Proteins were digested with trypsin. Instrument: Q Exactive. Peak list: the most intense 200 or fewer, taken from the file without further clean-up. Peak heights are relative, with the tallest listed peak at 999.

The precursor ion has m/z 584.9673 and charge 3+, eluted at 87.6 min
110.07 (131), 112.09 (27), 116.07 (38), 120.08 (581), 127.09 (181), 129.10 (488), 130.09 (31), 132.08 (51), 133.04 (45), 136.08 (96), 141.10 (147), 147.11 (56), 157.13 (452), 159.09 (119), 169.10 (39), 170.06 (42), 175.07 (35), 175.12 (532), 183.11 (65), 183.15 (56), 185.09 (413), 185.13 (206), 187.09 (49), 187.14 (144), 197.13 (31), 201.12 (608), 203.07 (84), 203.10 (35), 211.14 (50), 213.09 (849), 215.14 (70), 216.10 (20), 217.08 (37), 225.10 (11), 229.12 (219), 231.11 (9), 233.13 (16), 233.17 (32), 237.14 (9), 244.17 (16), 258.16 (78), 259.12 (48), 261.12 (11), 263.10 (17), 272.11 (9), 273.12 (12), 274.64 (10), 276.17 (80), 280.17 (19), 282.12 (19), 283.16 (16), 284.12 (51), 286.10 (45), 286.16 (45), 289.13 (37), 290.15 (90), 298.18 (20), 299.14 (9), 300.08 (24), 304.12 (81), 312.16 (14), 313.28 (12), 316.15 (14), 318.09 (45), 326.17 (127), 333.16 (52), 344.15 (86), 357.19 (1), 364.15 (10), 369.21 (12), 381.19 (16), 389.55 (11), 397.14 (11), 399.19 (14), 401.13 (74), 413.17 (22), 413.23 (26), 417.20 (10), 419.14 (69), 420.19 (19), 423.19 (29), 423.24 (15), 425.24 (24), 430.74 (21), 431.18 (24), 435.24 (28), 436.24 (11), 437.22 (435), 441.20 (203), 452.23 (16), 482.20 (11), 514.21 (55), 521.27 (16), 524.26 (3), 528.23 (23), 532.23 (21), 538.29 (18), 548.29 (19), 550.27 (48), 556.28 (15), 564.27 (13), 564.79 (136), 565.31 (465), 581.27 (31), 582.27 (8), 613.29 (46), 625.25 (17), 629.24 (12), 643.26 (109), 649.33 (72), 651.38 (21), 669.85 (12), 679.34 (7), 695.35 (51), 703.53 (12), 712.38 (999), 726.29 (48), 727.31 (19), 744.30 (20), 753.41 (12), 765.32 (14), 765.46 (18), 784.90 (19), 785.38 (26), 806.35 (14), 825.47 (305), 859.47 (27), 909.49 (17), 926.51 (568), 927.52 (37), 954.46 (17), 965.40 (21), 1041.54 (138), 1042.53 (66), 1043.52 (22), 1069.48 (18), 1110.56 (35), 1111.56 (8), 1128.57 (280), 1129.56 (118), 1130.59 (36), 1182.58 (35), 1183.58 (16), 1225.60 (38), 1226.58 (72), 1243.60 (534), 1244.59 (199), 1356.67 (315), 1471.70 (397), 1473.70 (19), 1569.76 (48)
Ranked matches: {"IAPDLDSDTLFKFDR": 0.99}
Formula: C79H121N19O26
Monoisotopic mass: 1751.8730 Da
Precursor error: +4.0 ppm
Matched intensity: 70%
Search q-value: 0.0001
Protein: C4-type zinc ribbon domain-containing protein (HMPREF9195_02183, A0AA87NQI1)
Precursor neutral mass: 1751.880 Da
Order taken from the database: I1-A2, P3-L5
Fragment ions:
- 175.12: y1
- 290.15: y2
- 437.22: y3
- 565.31: y4
- 283.16: y4^2
- 712.38: y5
- 825.47: y6
- 413.23: y6^2
- 926.51: y7
- 1041.54: y8
- 521.27: y8^2
- 1128.57: y9
- 564.79: y9^2
- 1243.60: y10
- 185.13: b2
- 273.12: y2-NH3
- 420.19: y3-NH3
- 548.29: y4-NH3
- 274.64: y4-NH3^2
- 695.35: y5-NH3
- 909.49: y7-NH3
- 1110.56: y9-H2O
- 556.28: y9-NH3^2
- 1225.60: y10-H2O
- 1226.58: y10-NH3
- 613.29: y10-H2O^2
- 669.85: y11-H2O^2
- 157.13: a2
- 141.10: int. AP-CO
- 169.10: int. AP
- 175.07: int. DS-CO
- 185.09: int. PD-CO
- 187.14: int. TL-CO
- 197.13: int. TL-H2O
- 201.12: int. DL-CO
- 203.07: int. DS
- 213.09: int. PD
- 215.14: int. TL
- 217.08: int. DT
- 229.12: int. DL
- 263.10: int. FD
- 276.17: int. FK
- 284.12: int. APD
- 286.10: int. SDT-H2O
- 300.08: int. DSD-H2O
- 304.12: int. SDT
- 316.15: int. LDS
- 318.09: int. DSD
- 326.17: int. PDL
- 344.15: int. DLD
- 417.20: int. SDTL
- 419.14: int. DSDT
- 423.24: int. FKF
- 431.18: int. DLDS
- 441.20: int. PDLD
- 528.23: int. PDLDS
- 643.26: int. PDLDSD
- 112.09: R-NH3 immonium
- 120.08: F immonium
- 927.52: y7 iso1
- 1111.56: y9-H2O iso1